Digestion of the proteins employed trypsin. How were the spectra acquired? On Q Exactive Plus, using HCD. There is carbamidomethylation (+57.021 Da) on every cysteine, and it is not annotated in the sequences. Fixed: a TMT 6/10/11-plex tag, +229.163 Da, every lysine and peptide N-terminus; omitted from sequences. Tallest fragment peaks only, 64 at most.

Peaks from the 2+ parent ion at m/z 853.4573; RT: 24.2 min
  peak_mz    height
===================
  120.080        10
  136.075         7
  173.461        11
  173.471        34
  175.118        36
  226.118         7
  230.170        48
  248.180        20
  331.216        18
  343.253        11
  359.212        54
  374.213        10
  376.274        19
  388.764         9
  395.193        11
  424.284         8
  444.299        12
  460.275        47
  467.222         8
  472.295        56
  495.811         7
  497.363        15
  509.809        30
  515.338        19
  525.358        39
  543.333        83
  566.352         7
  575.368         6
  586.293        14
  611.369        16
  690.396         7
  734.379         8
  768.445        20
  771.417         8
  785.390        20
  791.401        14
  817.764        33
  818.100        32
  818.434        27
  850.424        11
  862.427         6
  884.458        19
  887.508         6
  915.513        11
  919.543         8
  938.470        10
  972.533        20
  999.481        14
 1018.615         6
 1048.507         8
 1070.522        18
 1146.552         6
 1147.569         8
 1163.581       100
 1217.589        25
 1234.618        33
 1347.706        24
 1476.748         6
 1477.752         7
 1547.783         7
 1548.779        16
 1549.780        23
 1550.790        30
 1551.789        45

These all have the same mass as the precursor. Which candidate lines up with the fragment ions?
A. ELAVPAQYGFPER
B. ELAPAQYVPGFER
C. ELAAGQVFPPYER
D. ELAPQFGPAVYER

The answer is D. Looking at matched b and y ions, we get 7 for A, 7 for B, 8 for C and 14 for D.

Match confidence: 99%
Fragment ions: 120.080 immonium F | 136.075 immonium Y | 175.118 y1 | 226.118 internal-PQ | 230.170 cleaved tag | 331.216 a1 | 359.212 b1 | 444.299 a2 | 467.222 y3 | 472.295 b2 | 515.338 a3 | 543.333 b3 | 734.379 y6 | 768.445 b5 | 791.401 y7 | 915.513 b6 | 938.470 y8 | 972.533 b7 | 1146.552 y10-NH3 | 1163.581 y10 | 1217.589 y11-NH3 | 1234.618 y11 | 1347.706 y12